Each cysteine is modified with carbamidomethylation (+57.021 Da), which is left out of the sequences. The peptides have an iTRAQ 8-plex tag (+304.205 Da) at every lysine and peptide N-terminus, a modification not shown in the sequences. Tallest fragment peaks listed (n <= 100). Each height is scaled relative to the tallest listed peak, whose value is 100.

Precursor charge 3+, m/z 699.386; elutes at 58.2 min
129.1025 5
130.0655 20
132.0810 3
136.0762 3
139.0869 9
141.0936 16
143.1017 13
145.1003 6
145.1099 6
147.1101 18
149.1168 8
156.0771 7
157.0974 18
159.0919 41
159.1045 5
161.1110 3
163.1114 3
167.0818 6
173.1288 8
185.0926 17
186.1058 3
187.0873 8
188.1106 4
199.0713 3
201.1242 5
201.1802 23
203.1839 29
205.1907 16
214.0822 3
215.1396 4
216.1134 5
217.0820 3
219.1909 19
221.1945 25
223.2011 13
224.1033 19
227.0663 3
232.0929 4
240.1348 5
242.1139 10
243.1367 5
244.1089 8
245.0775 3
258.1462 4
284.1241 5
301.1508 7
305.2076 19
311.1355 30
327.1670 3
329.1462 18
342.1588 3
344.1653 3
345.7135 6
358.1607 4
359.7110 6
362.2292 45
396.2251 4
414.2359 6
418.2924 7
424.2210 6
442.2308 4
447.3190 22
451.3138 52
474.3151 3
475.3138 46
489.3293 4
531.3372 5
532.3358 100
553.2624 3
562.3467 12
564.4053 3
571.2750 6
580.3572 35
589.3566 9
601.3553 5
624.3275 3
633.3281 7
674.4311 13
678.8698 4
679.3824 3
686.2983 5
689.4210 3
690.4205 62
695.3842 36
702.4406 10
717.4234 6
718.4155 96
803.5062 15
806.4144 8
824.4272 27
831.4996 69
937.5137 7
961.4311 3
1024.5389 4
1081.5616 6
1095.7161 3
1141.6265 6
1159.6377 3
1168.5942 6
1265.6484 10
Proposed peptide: GIGWLPSGSLEDEK
Chance of being right: 99%
Chemical formula: C80[13C]14H150N22[15N]2O29
Monoisotopic mass: 2095.1411 Da
Share of listed intensity explained: 64%
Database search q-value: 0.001
Observed mass: 2095.136 Da
Fragment annotation: 157.0974 = internal PS-CO | 159.0919 = imm(W) | 167.0818 = internal PS-H2O | 173.1288 = internal SL-CO | 185.0926 = internal PS | 201.1242 = internal SL | 214.0822 = internal SGS-H2O | 216.1134 = internal GW-CO | 217.0820 = internal ED-CO | 224.1033 = internal PSG-H2O | 227.0663 = internal ED-H2O | 232.0929 = internal SGS | 242.1139 = internal PSG | 244.1089 = internal GW | 245.0775 = internal ED | 329.1462 = internal PSGS | 358.1607 = internal LED | 362.2292 = b1 | 442.2308 = internal PSGSL | 447.3190 = a2 | 451.3138 = y1 | 475.3138 = b2 | 532.3358 = b3 | 562.3467 = y2-H2O | 580.3572 = y2 | 624.3275 = y9-H2O++ | 633.3281 = y9++ | 690.4205 = a4 | 695.3842 = y3 | 718.4155 = b4 | 803.5062 = a5 | 806.4144 = y4-H2O | 824.4272 = y4 | 831.4996 = b5 | 937.5137 = y5 | 1024.5389 = y6 | 1081.5616 = y7 | 1141.6265 = b9-H2O | 1159.6377 = b9 | 1168.5942 = y8 | 1265.6484 = y9

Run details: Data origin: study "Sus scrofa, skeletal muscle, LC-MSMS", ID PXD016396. The sample was prepared from Sus scrofa domesticus. Recorded for this sample: run type: fraction series; strain: Duroc x Landrace x Large White crossbred; material: longissimus dorsi skeletal muscle; multiplexed diets: control (1.31% lysine), lysine deficiency (0.83% lysine), lysine rescue, pooled reference; fraction: 12. Digestion enzyme: trypsin. Setup: Orbitrap Fusion, HCD.